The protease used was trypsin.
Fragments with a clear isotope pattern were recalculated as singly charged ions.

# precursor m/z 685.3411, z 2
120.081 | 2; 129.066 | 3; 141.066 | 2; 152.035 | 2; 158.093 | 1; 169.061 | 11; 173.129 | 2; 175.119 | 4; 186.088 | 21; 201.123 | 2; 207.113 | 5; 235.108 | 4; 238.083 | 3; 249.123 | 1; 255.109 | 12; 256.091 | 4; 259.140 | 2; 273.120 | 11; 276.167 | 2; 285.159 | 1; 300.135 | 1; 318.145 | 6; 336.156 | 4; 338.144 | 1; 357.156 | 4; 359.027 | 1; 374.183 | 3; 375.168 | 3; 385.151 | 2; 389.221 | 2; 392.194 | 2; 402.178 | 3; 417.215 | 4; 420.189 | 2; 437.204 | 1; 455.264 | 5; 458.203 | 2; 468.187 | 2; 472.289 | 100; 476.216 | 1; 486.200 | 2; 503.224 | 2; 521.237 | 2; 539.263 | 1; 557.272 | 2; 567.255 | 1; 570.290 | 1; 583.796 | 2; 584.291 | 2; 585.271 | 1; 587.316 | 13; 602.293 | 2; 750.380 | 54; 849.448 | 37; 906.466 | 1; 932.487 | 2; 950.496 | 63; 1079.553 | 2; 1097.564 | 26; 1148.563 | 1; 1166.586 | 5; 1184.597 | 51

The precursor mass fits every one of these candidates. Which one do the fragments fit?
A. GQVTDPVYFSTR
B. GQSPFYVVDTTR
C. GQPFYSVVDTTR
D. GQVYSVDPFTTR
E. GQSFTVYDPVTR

E (GQSFTVYDPVTR).

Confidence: 99%
Identified fragments: Imm-F at 120.081 | a2 at 158.093 | b2-17 at 169.061 | TV-28 internal at 173.129 | y1 at 175.119 | b2 at 186.088 | TV internal at 201.123 | SF-28 internal at 207.113 | SF internal at 235.108 | FT internal at 249.123 | b3-18 at 255.109 | b3-17 at 256.091 | y2-17 at 259.140 | b3 at 273.120 | y2 at 276.167 | SFT-18 internal at 318.145 | SFT internal at 336.156 | a4 at 392.194 | b4-18 at 402.178 | b4 at 420.189 | y4-17 at 455.264 | y4 at 472.289 | b5-18 at 503.224 | b5 at 521.237 | y5-17 at 570.290 | y10-18^2+ at 583.796 | y10-17^2+ at 584.291 | y5 at 587.316 | b6-18 at 602.293 | y6 at 750.380 | y7 at 849.448 | y8-18 at 932.487 | y8 at 950.496 | y9-18 at 1079.553 | y9 at 1097.564 | y10-18 at 1166.586 | y10 at 1184.597